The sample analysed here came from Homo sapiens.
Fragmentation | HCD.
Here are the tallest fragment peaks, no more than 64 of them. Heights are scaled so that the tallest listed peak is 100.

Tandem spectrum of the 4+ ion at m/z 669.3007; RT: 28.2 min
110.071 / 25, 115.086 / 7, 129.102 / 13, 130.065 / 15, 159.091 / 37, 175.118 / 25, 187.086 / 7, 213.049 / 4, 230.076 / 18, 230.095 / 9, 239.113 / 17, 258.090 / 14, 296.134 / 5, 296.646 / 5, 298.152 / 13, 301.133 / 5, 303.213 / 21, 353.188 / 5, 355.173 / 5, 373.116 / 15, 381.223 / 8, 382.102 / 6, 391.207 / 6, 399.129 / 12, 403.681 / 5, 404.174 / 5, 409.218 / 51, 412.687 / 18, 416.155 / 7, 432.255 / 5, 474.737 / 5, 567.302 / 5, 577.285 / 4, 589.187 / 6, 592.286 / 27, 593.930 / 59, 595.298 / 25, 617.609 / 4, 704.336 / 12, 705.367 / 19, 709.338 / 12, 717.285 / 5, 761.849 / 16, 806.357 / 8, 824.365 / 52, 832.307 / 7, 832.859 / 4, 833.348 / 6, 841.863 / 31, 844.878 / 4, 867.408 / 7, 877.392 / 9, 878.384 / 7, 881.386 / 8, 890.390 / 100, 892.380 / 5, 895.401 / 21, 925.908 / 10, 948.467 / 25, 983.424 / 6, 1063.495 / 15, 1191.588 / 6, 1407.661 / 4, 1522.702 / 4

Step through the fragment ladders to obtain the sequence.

A neutral mass of 2673.174 Da follows from the precursor at m/z 669.3007 with charge 4+.

y ions, from the C-terminus, starting at water plus a proton (19.018):
y1 175.118: +156.100 = R
y2 303.213: +128.095 = K
y3 432.255: +129.042 = E
y4 592.286: +160.031 = C(+57.02)
y5 705.367: +113.081 = L/I
y7 948.467: +243.100 = tentatively D + Q, or E + N, or G + W, order unknown
y8 1063.495: +115.028 = D
y9 1191.588: +128.093 = K
y11 1407.661: +216.073 = tentatively D + T, or E + S, order unknown
y12 1522.702: +115.041 = D
From the end of the y ladder to the whole peptide (MH+): 1151.48 = a gap, not read here

b-ion series, N-terminus onward, starting at 1.007 (a proton):
b2 239.113: +238.106 = tentatively H + T, order unknown
b3 296.134: +57.021 = G
b4 409.218: +113.084 = L/I
b5 595.298: +186.080 = W
b6 709.338: +114.040 = N
b7 824.365: +115.027 = D
b8 895.401: +71.036 = A

Joining the ladders at b 895.401 and y 1522.702: 257.09 = tentatively C(+57.02) + P, or E + Q, order unknown

These steps get as far as <238.106>GLWNDA<257.09>D<216.073>KD<243.100>LC(+57.02)EKR, leaving the gaps open. L stands for leucine or isoleucine, which have the same mass.

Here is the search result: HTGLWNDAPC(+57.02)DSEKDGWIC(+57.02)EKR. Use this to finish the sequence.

238.106 Da is HT, whose residues add up to 238.107.
257.09 Da is PC(+57.02), whose residues add up to 257.083.
216.073 Da is SE, whose residues add up to 216.075.
243.100 Da is GW, whose residues add up to 243.101.
The peptide's calculated mass is 2673.170 Da.

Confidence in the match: secure, 99%
Ion assignments: 175.118 y1 +R, 303.213 y2 +K, 432.255 y3 +E, 592.286 y4 +C(+57.02), 296.646 y4²⁺, 705.367 y5 +I, 353.188 y5²⁺, 948.467 y7 +GW, 474.737 y7²⁺, 1063.495 y8 +D, 1191.588 y9 +K, 1407.661 y11 +SE, 704.336 y11²⁺, 1522.702 y12 +D, 761.849 y12²⁺, 841.863 y13²⁺ +C(+57.02), 890.390 y14²⁺ +P, 593.930 y14³⁺, 925.908 y15²⁺ +A, 617.609 y15³⁺, 983.424 y16²⁺ +D, 239.113 b2 +HT, 296.134 b3 +G, 409.218 b4 +L, 595.298 b5 +W, 298.152 b5²⁺, 709.338 b6 +N, 355.173 b6²⁺, 824.365 b7 +D, 412.687 b7²⁺, 895.401 b8 +A, 832.859 y13-H2O²⁺, 833.348 y13-NH3²⁺, 881.386 y14-H2O²⁺, 391.207 b4-H2O, 577.285 b5-H2O, 403.681 b7-H2O²⁺, 404.174 b7-NH3²⁺, 877.392 b8-H2O, 381.223 a4, 567.302 a5, 867.408 a8, 230.076 int(ND), 230.095 int(PC(+57.02)-CO), 258.090 int(PC(+57.02)), 373.116 int(PC(+57.02)D), 416.155 int(WND), 589.187 int(PC(+57.02)DSE), 717.285 int(PC(+57.02)DSEK), 110.071 immonium H, 159.091 immonium W